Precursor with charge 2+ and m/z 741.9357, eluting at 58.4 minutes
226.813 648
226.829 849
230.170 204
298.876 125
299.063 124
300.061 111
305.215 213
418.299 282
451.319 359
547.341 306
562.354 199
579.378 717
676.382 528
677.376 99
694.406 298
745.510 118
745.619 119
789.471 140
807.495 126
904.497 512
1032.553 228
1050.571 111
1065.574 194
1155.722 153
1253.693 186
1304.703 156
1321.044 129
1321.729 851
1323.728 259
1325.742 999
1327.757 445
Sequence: (+304.21)-LEEIDQK(+304.21)
Confidence: high
Modifications: a TMTpro tag on the N-terminus and a TMTpro tag on K7; Elemental formula: C53[13C]14H113N11[15N]4O21; Calculated monoisotopic mass: 1481.8587 Da; Precursor error: -1.2 ppm; Explained intensity: 43%; Bond coverage: 6 of 6; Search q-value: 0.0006; Organism: Bdellovibrio bacteriovorus
Fragment assignments: 305.215 -> whole tag | 418.299 -> b1 | 451.319 -> y1 | 547.341 -> b2 | 562.354 -> y2-NH3 | 579.378 -> y2 | 676.382 -> b3 | 677.376 -> y3-NH3 | 694.406 -> y3 | 789.471 -> b4 | 807.495 -> y4 | 904.497 -> b5 | 1032.553 -> b6 | 1065.574 -> y6

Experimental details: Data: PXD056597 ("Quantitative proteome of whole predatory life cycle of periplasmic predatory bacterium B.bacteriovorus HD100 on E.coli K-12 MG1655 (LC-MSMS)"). The sample comes from Bdellovibrio bacteriovorus HD100. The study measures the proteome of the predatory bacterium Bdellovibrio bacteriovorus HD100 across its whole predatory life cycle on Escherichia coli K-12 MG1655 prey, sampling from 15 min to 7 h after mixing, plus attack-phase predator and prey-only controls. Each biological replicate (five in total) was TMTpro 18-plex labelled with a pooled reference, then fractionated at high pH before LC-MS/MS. Sample details: strain: HD100 and K-12 MG1655; material: cell pellet; genotype: wild type; medium: Ca/HEPES buffer. For digestion, trypsin was used. The instrument was Orbitrap Fusion Lumos.